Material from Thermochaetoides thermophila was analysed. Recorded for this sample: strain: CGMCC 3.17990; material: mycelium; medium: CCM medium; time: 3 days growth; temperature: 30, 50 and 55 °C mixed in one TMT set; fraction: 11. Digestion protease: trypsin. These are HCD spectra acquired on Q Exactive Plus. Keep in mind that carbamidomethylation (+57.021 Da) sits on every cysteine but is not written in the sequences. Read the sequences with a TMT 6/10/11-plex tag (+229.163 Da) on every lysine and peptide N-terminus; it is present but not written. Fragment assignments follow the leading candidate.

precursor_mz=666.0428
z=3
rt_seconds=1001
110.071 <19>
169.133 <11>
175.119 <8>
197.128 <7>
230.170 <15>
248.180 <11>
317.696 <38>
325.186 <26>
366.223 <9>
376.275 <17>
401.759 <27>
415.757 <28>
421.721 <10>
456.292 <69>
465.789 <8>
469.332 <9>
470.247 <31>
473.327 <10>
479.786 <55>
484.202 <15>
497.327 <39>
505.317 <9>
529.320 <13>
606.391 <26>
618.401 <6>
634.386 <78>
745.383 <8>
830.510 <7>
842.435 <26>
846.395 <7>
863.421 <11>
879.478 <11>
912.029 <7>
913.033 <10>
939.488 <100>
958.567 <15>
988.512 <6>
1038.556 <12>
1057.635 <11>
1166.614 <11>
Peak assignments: 175.12 (y1 +R); 456.29 (y4 +PIA); 745.38 (y7 +SSD); 842.44 (y8 +P); 421.72 (y8++); 939.49 (y9 +P); 470.25 (y9++); 1038.56 (y10 +V); 1166.61 (y11 +Q); 497.33 (b3 +GPL); 634.39 (b4 +H); 317.70 (b4++); 366.22 (b5++ +P); 830.51 (b6 +V); 415.76 (b6++); 958.57 (b7 +Q); 479.79 (b7++); 1057.64 (b8 +V); 529.32 (b8++); 469.33 (a3); 606.39 (a4); 169.13 (int. PV-CO); 197.13 (int. PV); 325.19 (int. PVQ); 484.20 (int. PPSSD); 110.07 (imm. H); 230.17 (tag ion)
Sequences that fit: {"GPLHPVQVPPSSDPIAR": "secure"}
Modifications: only the fixed ones
Elemental formula: C87[13C]4H147N24[15N]O25
Share of listed intensity explained: 83%
Cleavages seen: 10 of 16
Protein match: Mitochondrial ribosomal protein l7-like protein (CTHT_0062090, G0SE17)